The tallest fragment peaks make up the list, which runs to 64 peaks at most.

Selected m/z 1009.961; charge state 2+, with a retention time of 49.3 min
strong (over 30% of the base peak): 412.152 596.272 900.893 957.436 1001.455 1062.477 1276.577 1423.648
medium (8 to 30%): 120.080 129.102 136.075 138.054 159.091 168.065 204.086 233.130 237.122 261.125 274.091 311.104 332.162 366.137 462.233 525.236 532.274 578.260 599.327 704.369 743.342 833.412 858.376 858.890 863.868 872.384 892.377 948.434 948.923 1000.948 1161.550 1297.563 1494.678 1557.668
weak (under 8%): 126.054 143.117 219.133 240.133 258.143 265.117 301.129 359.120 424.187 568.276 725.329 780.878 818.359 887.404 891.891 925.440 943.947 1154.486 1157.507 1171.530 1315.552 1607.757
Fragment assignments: 219.133 y2+, 462.233 y4+, 704.369 y6+, 833.412 y7+, 948.434 y8+, 1062.477 y9+, 1161.550 y10+, 1276.577 y11+, 1423.648 y12+, 1494.678 y13+, 1607.757 y14+, 265.117 b2+, 412.152 b3+, 525.236 b4+, 596.272 b5+, 743.342 b6+, 957.436 b8+, 1315.552 b11+, 872.384 b14++, 900.893 b15++, 258.143 y3-H2O+, 532.274 b5-CH4SO+, 578.260 b5-H2O+, 725.329 b6-H2O+, 863.868 b14-NH3++, 891.891 b15-H2O++, 892.377 b15-NH3++, 948.923 b16-NH3++, 237.122 a2+, 568.276 a5+, 1000.948 parent-H2O++, 233.130 M[Oxidation]L-CO internal, 261.125 M[Oxidation]L internal, 301.129 NW internal, 311.104 YM[Oxidation] internal, 332.162 M[Oxidation]LA internal, 359.120 NDE internal, 424.187 YM[Oxidation]L internal, 120.080 immonium F, 136.075 immonium Y, 159.091 immonium W, 1001.455 parent-H2O++ isotope
Candidate peptides:
#1 TYM[Oxidation]LAFDVNDEKNWGLS: confident
Mods: oxidation on M3
Calculated mass: 2017.9091 Da
Source protein: Alpha-1-acid glycoprotein 1 (ORM1, P02763)
Neutral mass: 2017.907 Da
Residues the ladder does not order: T1-Y2, K12-N13, L16-S17

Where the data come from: Species: Homo sapiens. Sample conditions: material: urine. Which fragmentation method? HCD.